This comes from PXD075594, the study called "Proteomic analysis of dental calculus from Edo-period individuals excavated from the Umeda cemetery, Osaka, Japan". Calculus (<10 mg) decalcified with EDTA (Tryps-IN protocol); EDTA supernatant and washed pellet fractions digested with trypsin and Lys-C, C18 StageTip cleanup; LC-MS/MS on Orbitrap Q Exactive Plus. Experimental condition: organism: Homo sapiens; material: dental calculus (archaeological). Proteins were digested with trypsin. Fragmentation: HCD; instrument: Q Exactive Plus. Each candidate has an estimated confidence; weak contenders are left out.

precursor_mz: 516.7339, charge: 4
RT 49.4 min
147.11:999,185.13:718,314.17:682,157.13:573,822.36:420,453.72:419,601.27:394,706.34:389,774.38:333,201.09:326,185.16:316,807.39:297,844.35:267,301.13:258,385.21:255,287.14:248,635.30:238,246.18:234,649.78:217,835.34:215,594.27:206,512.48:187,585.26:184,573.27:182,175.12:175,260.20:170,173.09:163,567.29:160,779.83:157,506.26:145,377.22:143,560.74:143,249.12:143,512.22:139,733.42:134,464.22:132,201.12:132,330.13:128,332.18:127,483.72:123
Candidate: DGKYHFEGGEHTAEEMVK
Confidence in the match: confident, 99%
Competing matches: none found
Monoisotopic mass: 2062.9055 Da
Matched intensity: 50%
Bond coverage: 10 of 17
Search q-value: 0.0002
Measured neutral mass: 2062.906 Da
Residues the ladder does not order: D1-H5, F6-E7, G8-E10
Peaks accounted for: y1 147.11, b5 601.27, y6 706.34, int AE 201.09, y7 807.39, b15++ 844.35, int YH 301.13, y5 635.30, y2 246.18, y12-H2O++ 649.78, b15-H2O++ 835.34, y11++ 594.27, p-NH3++++ 512.48, y11-H2O++ 585.26, int TA 173.09, b14++ 779.83, y4 506.26, y3 377.22, b10++ 560.74, p-H2O++++ 512.22, int AEE 330.13